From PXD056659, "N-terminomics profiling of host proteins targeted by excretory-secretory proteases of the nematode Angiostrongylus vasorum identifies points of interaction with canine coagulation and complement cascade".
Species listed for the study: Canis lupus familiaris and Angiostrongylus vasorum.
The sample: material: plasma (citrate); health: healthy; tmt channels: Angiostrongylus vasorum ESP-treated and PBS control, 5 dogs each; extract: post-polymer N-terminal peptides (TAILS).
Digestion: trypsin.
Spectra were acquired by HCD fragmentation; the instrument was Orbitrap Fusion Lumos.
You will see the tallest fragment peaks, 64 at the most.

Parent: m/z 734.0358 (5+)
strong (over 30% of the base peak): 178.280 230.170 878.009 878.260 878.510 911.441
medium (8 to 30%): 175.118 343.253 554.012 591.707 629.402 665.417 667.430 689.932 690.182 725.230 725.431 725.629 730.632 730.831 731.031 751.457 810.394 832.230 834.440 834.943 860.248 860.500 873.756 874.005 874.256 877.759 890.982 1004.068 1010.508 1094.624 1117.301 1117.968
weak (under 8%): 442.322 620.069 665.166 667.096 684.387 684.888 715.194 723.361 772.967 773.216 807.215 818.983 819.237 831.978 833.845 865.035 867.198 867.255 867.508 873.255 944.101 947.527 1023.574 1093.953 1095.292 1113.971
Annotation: 175.12 y1; 230.17 cleaved tag; 343.25 b1; 442.32 b2; 554.01 b9^3; 591.71 b10^3; 629.40 b11^3; 667.10 b12^3; 667.43 b12^3 iso1; 684.39 y11^2; 684.89 y11^2 iso1; 723.36 y7; 730.63 precursor-17^5; 730.83 precursor-17^5 iso1; 731.03 precursor-17^5 iso2; 810.39 y8; 834.44 y14^2; 834.94 y14^2 iso1; 890.98 y15^2; 911.44 y9; 947.53 y16^2; 1004.07 y17^2; 1010.51 y10
Plausible peptides:
1. (+229.16)-LVTSK(+229.16)GEK(+229.16)ELLIGNEK(+229.16)VTSGSTTTTR (0.90)
PTMs: a TMT 6/10/11-plex tag on the N-terminus, a TMT 6/10/11-plex tag on K5, a TMT 6/10/11-plex tag on K8 and a TMT 6/10/11-plex tag on K16
Chemical formula: C148[13C]16H285N37[15N]4O51
Calculated monoisotopic mass: 3665.1386 Da
Matched intensity: 37%
Bond coverage: 12 of 25
Observed mass: 3665.143 Da
Residues whose order the peaks leave open: T3-E9, G13-E15, G20-T25